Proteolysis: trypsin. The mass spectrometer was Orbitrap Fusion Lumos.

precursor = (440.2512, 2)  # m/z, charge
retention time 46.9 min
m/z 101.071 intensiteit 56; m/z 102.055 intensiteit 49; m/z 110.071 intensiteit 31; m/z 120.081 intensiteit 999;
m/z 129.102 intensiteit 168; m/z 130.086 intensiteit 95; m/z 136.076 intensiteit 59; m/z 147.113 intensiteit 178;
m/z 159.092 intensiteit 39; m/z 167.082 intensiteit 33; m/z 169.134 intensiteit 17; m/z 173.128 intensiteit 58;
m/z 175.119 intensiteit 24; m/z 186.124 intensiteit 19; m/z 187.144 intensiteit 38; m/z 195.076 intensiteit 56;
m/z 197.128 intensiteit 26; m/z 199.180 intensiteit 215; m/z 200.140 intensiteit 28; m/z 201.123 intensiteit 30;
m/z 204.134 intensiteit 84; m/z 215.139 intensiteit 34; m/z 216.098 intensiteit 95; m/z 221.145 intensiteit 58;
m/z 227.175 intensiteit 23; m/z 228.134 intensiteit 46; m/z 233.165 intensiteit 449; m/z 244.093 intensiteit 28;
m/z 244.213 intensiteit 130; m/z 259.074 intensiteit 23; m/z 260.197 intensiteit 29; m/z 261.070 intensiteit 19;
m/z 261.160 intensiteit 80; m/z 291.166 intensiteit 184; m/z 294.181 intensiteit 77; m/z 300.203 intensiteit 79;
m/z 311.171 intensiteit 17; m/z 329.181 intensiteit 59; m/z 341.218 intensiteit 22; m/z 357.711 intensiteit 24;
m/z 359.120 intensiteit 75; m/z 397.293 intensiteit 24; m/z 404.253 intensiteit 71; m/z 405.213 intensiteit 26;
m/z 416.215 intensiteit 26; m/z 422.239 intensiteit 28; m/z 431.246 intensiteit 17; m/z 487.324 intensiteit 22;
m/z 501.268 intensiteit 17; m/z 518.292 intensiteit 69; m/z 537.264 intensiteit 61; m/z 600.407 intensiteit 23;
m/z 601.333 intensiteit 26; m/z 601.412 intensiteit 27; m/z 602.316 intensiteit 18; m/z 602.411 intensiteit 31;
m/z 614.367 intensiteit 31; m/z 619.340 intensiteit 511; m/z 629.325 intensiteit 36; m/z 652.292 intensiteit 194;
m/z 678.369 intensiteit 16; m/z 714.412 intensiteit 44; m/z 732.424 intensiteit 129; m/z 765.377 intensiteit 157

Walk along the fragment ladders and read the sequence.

The precursor is at m/z 440.2512, its charge is 2+, and its neutral mass is 878.488 Da.

The y ions, taken from the C-terminus, build up from water plus a proton (19.018):
y1 147.113: +128.095 = K
y2 204.134: +57.021 = G
y3 291.166: +87.032 = S
y4 404.253: +113.087 = L/I
y5 518.292: +114.039 = N
y6 619.340: +101.048 = T
y7 732.424: +113.084 = L/I
From the last y ion to the intact peptide (MH+): 147.07 = F

Answer: the peptide is FLTNLSGK, with calculated mass 878.486 Da. Caveat: nothing in these steps tells L from I.

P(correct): 0.99
Interpreted peaks: immonium F (120.081), y1-18 (129.102), y1-17 (130.086), y1 (147.113), LS-28 internal (173.128), y2-18 (186.124), LT-28 internal (187.144), LT-18 internal (197.128), NL-28 internal (200.140), LS internal (201.123), y2 (204.134), LT internal (215.139), TN internal (216.098), NL internal (228.134), a2 (233.165), b2 (261.160), y3 (291.166), LTN-18 internal (311.171), LTN internal (329.181), y7-18^2 (357.711), y4 (404.253), TNLS internal (416.215), precursor-18^2 (431.246), y5-17 (501.268), y5 (518.292), y6-18 (601.333), y6-17 (602.316), y6 (619.340), y7-18 (714.412), y7 (732.424)